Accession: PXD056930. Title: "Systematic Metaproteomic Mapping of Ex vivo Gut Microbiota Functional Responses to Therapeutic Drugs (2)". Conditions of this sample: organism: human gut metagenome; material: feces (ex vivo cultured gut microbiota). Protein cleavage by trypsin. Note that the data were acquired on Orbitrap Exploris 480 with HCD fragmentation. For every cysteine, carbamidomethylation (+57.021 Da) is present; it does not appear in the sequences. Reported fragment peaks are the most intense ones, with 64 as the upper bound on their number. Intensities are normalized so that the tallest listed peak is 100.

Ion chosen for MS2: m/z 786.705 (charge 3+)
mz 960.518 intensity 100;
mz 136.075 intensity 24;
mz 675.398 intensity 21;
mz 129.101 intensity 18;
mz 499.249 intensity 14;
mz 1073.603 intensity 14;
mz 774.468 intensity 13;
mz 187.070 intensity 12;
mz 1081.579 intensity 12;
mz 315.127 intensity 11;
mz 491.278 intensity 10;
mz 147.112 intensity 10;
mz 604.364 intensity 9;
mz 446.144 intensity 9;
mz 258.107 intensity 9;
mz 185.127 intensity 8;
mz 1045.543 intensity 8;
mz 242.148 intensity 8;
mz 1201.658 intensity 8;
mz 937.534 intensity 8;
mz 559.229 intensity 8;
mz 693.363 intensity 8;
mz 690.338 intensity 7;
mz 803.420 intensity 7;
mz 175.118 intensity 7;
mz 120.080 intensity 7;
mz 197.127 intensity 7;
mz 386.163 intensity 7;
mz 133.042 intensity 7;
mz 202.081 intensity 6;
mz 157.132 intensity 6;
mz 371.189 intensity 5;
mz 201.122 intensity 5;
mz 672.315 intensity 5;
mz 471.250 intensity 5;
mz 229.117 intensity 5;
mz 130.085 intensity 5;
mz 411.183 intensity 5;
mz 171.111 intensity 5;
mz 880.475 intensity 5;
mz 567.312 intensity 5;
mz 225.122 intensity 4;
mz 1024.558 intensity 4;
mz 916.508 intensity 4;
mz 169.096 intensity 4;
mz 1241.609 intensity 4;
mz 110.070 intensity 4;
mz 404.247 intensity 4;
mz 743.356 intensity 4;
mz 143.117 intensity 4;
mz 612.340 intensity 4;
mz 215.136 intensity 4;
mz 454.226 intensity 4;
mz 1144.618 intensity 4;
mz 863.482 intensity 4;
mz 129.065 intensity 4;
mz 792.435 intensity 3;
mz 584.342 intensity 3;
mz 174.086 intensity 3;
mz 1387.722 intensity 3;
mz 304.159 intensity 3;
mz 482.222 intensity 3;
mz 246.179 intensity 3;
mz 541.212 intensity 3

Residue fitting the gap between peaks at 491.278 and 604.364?
The residue mass of leucine or isoleucine (L/I) is 113.084, which matches the gap of 113.086.

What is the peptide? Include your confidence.
NSEDLIAATSDCGSYVALSSAVK [99%]

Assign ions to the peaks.
imm Y: 136.075
y7: 675.398
y1-H2O: 129.101
y8: 774.468
y11: 1081.579
y5: 491.278
y1: 147.112
y6: 604.364
b4: 446.144
y9: 937.534
b5: 559.229
imm C(cam): 133.042
b2: 202.081
b6: 672.315
y1-NH3: 130.085
y10: 1024.558
y12: 1241.609
y4: 404.247
b7: 743.356
a2: 174.086
y2: 246.179